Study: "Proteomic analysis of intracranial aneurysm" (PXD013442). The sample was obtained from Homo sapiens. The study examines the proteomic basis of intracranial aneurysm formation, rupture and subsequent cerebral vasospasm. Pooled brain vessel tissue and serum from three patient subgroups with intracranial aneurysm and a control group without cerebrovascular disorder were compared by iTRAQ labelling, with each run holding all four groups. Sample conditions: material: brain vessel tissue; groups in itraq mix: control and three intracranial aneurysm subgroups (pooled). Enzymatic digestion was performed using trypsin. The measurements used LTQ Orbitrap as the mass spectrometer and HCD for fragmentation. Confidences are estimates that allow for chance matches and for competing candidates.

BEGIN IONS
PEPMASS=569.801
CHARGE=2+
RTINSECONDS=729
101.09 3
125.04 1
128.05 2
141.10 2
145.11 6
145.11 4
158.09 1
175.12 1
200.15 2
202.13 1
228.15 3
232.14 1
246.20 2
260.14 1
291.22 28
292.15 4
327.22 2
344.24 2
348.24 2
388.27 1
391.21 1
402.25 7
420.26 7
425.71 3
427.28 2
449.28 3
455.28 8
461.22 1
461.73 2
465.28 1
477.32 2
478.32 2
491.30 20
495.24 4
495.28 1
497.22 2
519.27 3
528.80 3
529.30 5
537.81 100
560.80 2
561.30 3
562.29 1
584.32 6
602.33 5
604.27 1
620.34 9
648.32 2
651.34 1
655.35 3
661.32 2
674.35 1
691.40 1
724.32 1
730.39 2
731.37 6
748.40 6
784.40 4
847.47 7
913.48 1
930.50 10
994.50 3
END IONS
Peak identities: y1 (291.22); b1 (292.15); b2-CH4SO (327.22); b2 (391.21); y2-H2O (402.25); y2 (420.26); b3-CH4SO (455.28); y3 (491.30); b3 (519.27); p-CH4SO^2 (537.81); p-H2O^2 (560.80); p-NH3^2 (561.30); b4-CH4SO (584.32); y4-H2O (602.33); y4 (620.34); b4 (648.32); b5-CH4SO (655.35); y5-H2O (730.39); y5-NH3 (731.37); y5 (748.40); b6-CH4SO (784.40); y6 (847.47)
Rank 1: [iTRAQ4plex]-M[Oxidation]VQEAEK[iTRAQ4plex], very high
Elemental formula: C42[13C]6H83N11[15N]2O16S; Calculated monoisotopic mass: 1137.5943 Da; Bond coverage: 6 of 6; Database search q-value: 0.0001; Neutral mass: 1137.587 Da; Order not shown by the fragments: none